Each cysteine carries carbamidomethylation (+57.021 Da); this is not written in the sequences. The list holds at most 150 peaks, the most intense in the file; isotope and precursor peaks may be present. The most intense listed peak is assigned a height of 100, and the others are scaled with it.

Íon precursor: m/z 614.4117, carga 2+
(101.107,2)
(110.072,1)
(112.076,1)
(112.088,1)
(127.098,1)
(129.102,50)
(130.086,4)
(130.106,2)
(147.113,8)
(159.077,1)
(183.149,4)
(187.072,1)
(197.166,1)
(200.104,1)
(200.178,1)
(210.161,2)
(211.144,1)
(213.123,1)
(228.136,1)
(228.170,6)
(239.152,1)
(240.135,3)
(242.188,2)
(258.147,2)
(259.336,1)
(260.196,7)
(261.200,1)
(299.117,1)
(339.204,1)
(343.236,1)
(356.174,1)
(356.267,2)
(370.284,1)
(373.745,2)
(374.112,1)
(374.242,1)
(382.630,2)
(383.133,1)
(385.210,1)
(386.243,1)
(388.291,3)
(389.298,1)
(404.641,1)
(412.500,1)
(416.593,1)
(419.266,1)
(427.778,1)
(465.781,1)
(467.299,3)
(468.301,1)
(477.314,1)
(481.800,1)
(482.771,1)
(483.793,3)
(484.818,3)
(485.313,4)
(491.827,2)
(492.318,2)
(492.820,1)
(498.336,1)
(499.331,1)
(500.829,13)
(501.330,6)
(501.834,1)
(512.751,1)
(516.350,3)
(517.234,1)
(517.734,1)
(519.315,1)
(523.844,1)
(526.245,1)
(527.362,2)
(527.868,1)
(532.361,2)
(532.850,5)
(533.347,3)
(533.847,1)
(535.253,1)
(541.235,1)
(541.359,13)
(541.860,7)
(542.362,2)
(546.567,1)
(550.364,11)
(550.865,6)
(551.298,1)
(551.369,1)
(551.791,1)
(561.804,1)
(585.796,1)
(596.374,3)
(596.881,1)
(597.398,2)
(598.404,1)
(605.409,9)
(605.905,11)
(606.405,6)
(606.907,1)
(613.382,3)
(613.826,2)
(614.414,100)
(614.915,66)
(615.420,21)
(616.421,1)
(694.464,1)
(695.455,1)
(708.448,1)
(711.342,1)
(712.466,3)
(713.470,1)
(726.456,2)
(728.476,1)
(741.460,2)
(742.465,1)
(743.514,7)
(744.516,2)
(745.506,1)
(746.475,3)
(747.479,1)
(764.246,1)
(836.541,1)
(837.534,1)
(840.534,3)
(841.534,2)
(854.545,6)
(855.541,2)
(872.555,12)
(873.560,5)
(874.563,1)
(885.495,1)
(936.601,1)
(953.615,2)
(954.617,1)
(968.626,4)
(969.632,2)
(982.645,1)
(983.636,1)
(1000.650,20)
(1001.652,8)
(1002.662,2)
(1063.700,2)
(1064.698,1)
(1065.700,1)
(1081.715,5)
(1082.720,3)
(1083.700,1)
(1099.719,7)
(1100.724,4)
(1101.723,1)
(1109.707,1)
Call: KVKEKVQKLK
Conf.: 99%
Other possibilities: none found
PTMs: none
Error: +1.1 ppm
Matched intensity: 87%
Bonds covered: 8 of 9
From protein: Septin-7 (SEPTIN7, Q16181)
Observed mass: 1226.809 Da
Residues whose order the peaks leave open: K5-V6
Fragment matches:
a1	101.107
y1-H2O	129.102
y1-NH3	130.086
y1-H2O M+1	130.106
y1	147.113
a2	200.178
b2-H2O	210.161
b2-NH3	211.144
int(VQ)	228.136
b2	228.170
int(KE-H2O)	240.135
y2-H2O	242.188
int(KE)	258.147
y2	260.196
y2 M+1	261.200
b3	356.267
y3-H2O	370.284
int(KEK)	386.243
y3	388.291
y3 M+1	389.298
y7-H2O^2+	427.778
b4-H2O	467.299
b4-H2O M+1	468.301
b8^2+	484.818
b4	485.313
y8-H2O^2+	491.827
y8-NH3^2+	492.318
y8-NH3^2+ M+1	492.820
y4-H2O	498.336
y8^2+	500.829
y8^2+ M+1	501.330
y8^2+ M+2	501.834
y4	516.350
b9-NH3^2+	532.850
b9-NH3^2+ M+1	533.347
b9-NH3^2+ M+2	533.847
b9^2+	541.359
b9^2+ M+1	541.860
b9^2+ M+2	542.362
y9^2+	550.364
y9^2+ M+1	550.865
y9^2+ M+2	551.369
b5-NH3	596.374
precursor-H2O^2+	605.409
precursor-H2O^2+ M+1	605.905
precursor-H2O^2+ M+2	606.405
precursor-H2O^2+ M+3	606.907
precursor^2+	614.414
precursor^2+ M+1	614.915
precursor^2+ M+2	615.420
b6-H2O	694.464
b6	712.466
b6 M+1	713.470
y6	743.514
y6 M+1	744.516
b7	840.534
b7 M+1	841.534
y7-H2O	854.545
y7	872.555
y7 M+1	873.560
y7 M+2	874.563
b8	968.626
b8 M+1	969.632
y8-H2O	982.645
y8	1000.650
y8 M+1	1001.652
y8 M+2	1002.662
b9-H2O	1063.700
b9-H2O M+1	1064.698
b9-H2O M+2	1065.700
b9	1081.715
b9 M+1	1082.720
y9	1099.719
y9 M+1	1100.724
y9 M+2	1101.723

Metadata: The biological source of the sample is Homo sapiens. Sample details: strain: SUP-B15; material: cells; extract: HLA class I bound peptides (immunoprecipitation); method: Q Exactive. Fragmentation by HCD.